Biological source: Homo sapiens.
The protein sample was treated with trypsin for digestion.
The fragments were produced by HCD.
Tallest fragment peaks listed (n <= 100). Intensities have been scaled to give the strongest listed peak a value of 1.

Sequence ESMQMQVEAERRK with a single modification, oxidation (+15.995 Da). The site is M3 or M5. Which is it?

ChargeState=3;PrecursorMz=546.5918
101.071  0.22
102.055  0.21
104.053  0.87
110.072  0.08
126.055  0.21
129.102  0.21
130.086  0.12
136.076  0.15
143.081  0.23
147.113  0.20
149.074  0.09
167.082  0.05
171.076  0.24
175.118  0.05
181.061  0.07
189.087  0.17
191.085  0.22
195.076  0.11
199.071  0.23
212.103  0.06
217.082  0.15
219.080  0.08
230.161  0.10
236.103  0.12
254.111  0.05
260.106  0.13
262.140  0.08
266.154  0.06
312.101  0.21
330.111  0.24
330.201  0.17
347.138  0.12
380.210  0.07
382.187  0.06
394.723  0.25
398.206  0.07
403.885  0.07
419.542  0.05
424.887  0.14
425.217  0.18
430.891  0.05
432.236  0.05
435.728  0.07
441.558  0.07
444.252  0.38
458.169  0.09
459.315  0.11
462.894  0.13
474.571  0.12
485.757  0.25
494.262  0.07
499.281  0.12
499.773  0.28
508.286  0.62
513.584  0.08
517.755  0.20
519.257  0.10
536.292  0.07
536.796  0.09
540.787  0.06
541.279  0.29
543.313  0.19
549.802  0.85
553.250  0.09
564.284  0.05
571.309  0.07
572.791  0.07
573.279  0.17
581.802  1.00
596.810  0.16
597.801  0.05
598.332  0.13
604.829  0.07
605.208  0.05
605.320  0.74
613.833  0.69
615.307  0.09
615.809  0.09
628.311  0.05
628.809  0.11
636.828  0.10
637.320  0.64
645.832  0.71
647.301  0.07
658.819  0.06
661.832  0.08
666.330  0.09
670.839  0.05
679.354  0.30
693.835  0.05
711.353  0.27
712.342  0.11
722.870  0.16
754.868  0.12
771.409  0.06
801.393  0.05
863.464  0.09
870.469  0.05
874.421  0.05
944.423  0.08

The modification resides on M5; written in full, ESMQM(ox)QVEAERRK. The modification must be on M5, not on M3, to fit y9++ at 581.802 and y10++ at 645.832.

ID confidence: 90%
Peak labels:
m/z 147.113: y1
m/z 459.315: y3
m/z 230.161: y3++
m/z 330.201: y5++
m/z 394.723: y6++
m/z 444.252: y7++
m/z 508.286: y8++
m/z 581.802: y9++
m/z 645.832: y10++
m/z 430.891: y10+++
m/z 711.353: y11++
m/z 474.571: y11+++
m/z 754.868: y12++
m/z 217.082: b2
m/z 129.102: y1-H2O
m/z 130.086: y1-NH3
m/z 771.409: y6-NH3
m/z 499.281: y8-H2O++
m/z 499.773: y8-NH3++
m/z 549.802: y9-CH4SO++
m/z 613.833: y10-CH4SO++
m/z 636.828: y10-H2O++
m/z 637.320: y10-NH3++
m/z 679.354: y11-CH4SO++
m/z 722.870: y12-CH4SO++
m/z 199.071: b2-H2O
m/z 330.111: b3-H2O
m/z 458.169: b4-H2O
m/z 605.208: b5-H2O
m/z 102.055: a1
m/z 189.087: a2
m/z 191.085: internal SM-CO
m/z 219.080: internal SM
m/z 260.106: internal MQ
m/z 347.138: internal SMQ
m/z 101.071: Q immonium
m/z 104.053: M immonium